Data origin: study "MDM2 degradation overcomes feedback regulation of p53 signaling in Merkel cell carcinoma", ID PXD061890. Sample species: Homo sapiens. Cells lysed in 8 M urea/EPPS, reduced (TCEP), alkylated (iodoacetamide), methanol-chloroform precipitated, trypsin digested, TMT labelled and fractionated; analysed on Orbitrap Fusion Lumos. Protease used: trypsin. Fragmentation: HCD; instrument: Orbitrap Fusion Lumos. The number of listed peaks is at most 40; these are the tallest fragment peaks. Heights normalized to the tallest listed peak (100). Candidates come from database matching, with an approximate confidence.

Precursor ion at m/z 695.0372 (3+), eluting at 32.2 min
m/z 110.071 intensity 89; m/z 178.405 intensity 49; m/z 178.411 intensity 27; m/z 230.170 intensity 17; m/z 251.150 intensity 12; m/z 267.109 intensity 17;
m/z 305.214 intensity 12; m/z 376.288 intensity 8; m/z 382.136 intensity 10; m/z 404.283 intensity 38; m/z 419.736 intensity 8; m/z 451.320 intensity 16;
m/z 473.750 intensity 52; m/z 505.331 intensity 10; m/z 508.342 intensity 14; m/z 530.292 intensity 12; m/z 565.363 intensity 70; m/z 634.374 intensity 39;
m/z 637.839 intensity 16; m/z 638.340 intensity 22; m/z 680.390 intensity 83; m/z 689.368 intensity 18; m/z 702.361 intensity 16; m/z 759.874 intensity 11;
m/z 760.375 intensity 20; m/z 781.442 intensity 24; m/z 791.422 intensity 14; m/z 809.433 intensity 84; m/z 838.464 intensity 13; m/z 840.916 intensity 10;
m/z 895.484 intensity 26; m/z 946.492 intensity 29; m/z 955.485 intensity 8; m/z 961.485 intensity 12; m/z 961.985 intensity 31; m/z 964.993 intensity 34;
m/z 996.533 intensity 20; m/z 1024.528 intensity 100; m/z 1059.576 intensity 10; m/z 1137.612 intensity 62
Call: [TMTpro]-VTEFGGELHEDGGK[TMTpro] (0.99)
Calculated monoisotopic mass: 2082.0879 Da; Matched intensity: 81%; Bond coverage: 13 of 13; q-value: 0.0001; Stretches of unproven order: none
Identified fragments:
mz,ion
110.071,imm(H)
251.150,internal-LH
267.109,internal-HE
305.214,whole tag
376.288,a1
382.136,internal-HED
404.283,b1
451.320,y1
473.750,y6(2+)
505.331,b2
508.342,y2
530.292,y7(2+)
565.363,y3
634.374,b3
637.839,b9(2+)
638.340,b9(2+) isotope
680.390,y4
689.368,p-NH3(3+)
702.361,b10(2+)
759.874,b11(2+)
781.442,b4
791.422,y5-H2O
809.433,y5
838.464,b5
895.484,b6
946.492,y6
996.533,a7
1024.528,b7
1059.576,y7
1137.612,b8